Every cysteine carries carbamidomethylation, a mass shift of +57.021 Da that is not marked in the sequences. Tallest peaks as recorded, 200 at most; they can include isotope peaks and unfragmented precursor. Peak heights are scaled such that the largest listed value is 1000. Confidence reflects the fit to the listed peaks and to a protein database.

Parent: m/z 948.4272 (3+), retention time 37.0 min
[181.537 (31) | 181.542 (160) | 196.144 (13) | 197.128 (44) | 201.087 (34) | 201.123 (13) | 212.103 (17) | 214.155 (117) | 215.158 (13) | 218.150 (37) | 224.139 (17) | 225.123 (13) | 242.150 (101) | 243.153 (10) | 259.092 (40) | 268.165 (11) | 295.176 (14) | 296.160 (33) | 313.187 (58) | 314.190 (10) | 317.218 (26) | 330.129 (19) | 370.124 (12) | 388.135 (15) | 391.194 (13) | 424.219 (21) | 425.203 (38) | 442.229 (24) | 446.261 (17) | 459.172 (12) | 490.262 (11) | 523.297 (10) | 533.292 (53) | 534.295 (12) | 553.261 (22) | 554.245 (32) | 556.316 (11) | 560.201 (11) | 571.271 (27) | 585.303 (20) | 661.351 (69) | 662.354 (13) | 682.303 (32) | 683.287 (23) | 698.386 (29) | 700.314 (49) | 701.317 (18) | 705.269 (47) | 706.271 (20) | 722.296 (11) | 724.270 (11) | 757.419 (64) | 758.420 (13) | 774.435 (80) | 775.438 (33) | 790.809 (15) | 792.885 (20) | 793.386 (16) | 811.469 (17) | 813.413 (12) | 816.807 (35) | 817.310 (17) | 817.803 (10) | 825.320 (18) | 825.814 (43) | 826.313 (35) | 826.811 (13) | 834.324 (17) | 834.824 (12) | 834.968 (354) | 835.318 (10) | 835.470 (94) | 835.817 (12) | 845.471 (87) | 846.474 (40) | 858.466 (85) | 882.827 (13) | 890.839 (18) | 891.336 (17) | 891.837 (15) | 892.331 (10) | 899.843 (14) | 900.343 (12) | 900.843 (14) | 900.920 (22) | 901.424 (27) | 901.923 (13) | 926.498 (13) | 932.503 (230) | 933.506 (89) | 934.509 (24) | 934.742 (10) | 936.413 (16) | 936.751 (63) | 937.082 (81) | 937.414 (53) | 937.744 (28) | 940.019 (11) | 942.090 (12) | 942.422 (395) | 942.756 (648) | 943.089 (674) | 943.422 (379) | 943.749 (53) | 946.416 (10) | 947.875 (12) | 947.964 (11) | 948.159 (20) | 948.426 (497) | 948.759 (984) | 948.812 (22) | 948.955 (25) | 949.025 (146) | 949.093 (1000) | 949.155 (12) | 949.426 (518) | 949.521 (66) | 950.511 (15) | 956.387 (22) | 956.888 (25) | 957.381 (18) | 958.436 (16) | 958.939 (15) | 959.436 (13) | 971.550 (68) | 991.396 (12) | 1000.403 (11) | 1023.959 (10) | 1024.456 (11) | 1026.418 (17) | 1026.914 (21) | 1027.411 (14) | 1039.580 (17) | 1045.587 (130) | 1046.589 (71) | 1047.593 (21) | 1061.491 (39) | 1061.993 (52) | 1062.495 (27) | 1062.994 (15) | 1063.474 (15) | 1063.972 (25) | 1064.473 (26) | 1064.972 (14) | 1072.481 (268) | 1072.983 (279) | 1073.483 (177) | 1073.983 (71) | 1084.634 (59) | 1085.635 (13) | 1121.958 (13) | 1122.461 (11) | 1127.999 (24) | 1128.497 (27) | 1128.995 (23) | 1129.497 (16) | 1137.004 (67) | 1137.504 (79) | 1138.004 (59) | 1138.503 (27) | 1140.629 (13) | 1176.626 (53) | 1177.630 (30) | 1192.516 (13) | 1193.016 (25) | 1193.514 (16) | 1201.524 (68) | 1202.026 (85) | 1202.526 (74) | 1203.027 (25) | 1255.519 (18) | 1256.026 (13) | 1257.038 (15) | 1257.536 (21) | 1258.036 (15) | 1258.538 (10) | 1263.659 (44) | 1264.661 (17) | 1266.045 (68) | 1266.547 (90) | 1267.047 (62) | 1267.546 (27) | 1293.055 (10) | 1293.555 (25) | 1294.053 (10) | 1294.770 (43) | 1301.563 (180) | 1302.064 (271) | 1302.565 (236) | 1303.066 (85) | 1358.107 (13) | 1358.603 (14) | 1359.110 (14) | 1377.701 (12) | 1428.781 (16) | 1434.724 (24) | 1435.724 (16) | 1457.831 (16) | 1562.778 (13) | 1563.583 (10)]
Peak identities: 218.150 -> y2, 317.218 -> y3, 446.261 -> y4, 533.292 -> y5, 661.351 -> y6, 774.435 -> y7, 845.471 -> y8, 932.503 -> y9, 1045.587 -> y10, 523.297 -> y10++, 1176.626 -> y11, 1263.659 -> y12, 1377.701 -> y13, 1434.724 -> y14, 1562.778 -> y15, 900.920 -> y17++, 958.436 -> y18++, 1023.959 -> y19++, 1072.481 -> y20++, 1137.004 -> y21++, 1201.524 -> y22++, 1266.045 -> y23++, 1301.563 -> y24++, 1358.107 -> y25++, 242.150 -> b2, 313.187 -> b3, 442.229 -> b4, 571.271 -> b5, 700.314 -> b6, 201.123 -> y2-NH3, 1063.474 -> y20-H2O++, 1063.972 -> y20-NH3++, 1127.999 -> y21-H2O++, 1192.516 -> y22-H2O++, 1193.016 -> y22-NH3++, 1257.038 -> y23-H2O++, 1293.055 -> y24-NH3++, 224.139 -> b2-H2O, 225.123 -> b2-NH3, 295.176 -> b3-H2O, 296.160 -> b3-NH3, 424.219 -> b4-H2O, 425.203 -> b4-NH3, 553.261 -> b5-H2O, 554.245 -> b5-NH3, 682.303 -> b6-H2O, 683.287 -> b6-NH3, 1563.583 -> b14-NH3, 214.155 -> a2, 942.422 -> prec-H2O+++, 948.426 -> prec+++, 201.087 -> int. AE, 259.092 -> int. EE, 330.129 -> int. AEE, 370.124 -> int. EEE-H2O, 388.135 -> int. EEE, 459.172 -> int. AEEE, 215.158 -> a2 13C, 243.153 -> b2 13C, 314.190 -> b3 13C, 534.295 -> y5 13C, 662.354 -> y6 13C, 701.317 -> b6 13C, 775.438 -> y7 13C, 846.474 -> y8 13C, 901.424 -> y17++ 13C, 901.923 -> y17++ 13C2, 933.506 -> y9 13C, 934.509 -> y9 13C2, 942.756 -> prec-H2O+++ 13C, 943.089 -> prec-H2O+++ 13C2, 943.422 -> prec-H2O+++ 13C3, 948.759 -> prec+++ 13C, 958.939 -> y18++ 13C, 959.436 -> y18++ 13C2, 1024.456 -> y19++ 13C, 1046.589 -> y10 13C, 1047.593 -> y10 13C2, 1064.473 -> y20-NH3++ 13C, 1064.972 -> y20-NH3++ 13C2, 1072.983 -> y20++ 13C, 1073.483 -> y20++ 13C2, 1073.983 -> y20++ 13C3, 1128.497 -> y21-H2O++ 13C, 1128.995 -> y21-H2O++ 13C2, 1129.497 -> y21-H2O++ 13C3, 1137.504 -> y21++ 13C, 1138.004 -> y21++ 13C2, 1138.503 -> y21++ 13C3, 1177.630 -> y11 13C, 1193.514 -> y22-NH3++ 13C, 1202.026 -> y22++ 13C, 1202.526 -> y22++ 13C2, 1203.027 -> y22++ 13C3, 1257.536 -> y23-H2O++ 13C, 1258.036 -> y23-H2O++ 13C2, 1258.538 -> y23-H2O++ 13C3, 1264.661 -> y12 13C, 1266.547 -> y23++ 13C, 1267.047 -> y23++ 13C2, 1267.546 -> y23++ 13C3, 1293.555 -> y24-NH3++ 13C, 1294.053 -> y24-NH3++ 13C2, 1302.064 -> y24++ 13C, 1302.565 -> y24++ 13C2, 1303.066 -> y24++ 13C3, 1358.603 -> y25++ 13C, 1359.110 -> y25++ 13C2, 1435.724 -> y14 13C
Possible sequences:
1) QLAEEEPMDTDQGNSMLSAIQSEVAK plus a sodium ion in place of a proton (+21.982 Da), site not determined	90%
Protein match: Ubiquitin carboxyl-terminal hydrolase isozyme L5 (UCHL5, Q9Y5K5)
Position in protein: 241-266
Measured neutral mass: 2842.260 Da

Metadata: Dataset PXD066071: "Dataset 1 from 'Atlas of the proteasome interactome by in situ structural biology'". Organism: Homo sapiens. The sample: treatment: in situ SDA crosslinking with UV; fraction: SEC fraction 6. Digestion: trypsin. The instrument used was Orbitrap Eclipse.